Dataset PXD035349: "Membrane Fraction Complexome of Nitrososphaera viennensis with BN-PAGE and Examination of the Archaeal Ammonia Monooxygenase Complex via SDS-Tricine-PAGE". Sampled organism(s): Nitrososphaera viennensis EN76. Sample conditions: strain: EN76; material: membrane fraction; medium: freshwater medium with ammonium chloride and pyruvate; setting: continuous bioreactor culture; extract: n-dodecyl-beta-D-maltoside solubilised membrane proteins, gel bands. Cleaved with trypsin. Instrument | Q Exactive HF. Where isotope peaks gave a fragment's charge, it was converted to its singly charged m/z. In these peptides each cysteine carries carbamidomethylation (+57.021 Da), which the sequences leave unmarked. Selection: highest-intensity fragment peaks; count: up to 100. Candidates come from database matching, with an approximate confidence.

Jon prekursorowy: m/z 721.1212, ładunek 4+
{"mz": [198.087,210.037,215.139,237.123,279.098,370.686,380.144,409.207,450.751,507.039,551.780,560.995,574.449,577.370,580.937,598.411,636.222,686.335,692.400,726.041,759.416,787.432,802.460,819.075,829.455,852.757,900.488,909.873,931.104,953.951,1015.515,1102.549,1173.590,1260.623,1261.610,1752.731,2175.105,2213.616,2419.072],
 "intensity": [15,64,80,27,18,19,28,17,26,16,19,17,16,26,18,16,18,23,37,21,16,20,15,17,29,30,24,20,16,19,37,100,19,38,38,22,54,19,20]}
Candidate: LTLTYDPVKDSLFQSASDAHDIGFLK, 90%
Chemical formula: C131H201N31O42; Calculated mass: 2880.4545 Da; From protein: ABC uptake transporter, substrate-binding protein (NVIE_024150, A0A060HND3); Protein's organism: Nitrososphaera viennensis; Residues the ladder does not order: L1-T2, L3-D6, P7-Q14, I22-K26
Ion assignments: 577.370 -> y5, 692.400 -> y6, 829.455 -> y7, 900.488 -> y8, 450.751 -> y8++, 1015.515 -> y9, 1102.549 -> y10, 551.780 -> y10++, 1173.590 -> y11, 1260.623 -> y12, 2175.105 -> y20, 215.139 -> b2, 686.335 -> y13-NH3++, 279.098 -> internal-YD, 380.144 -> internal-TYD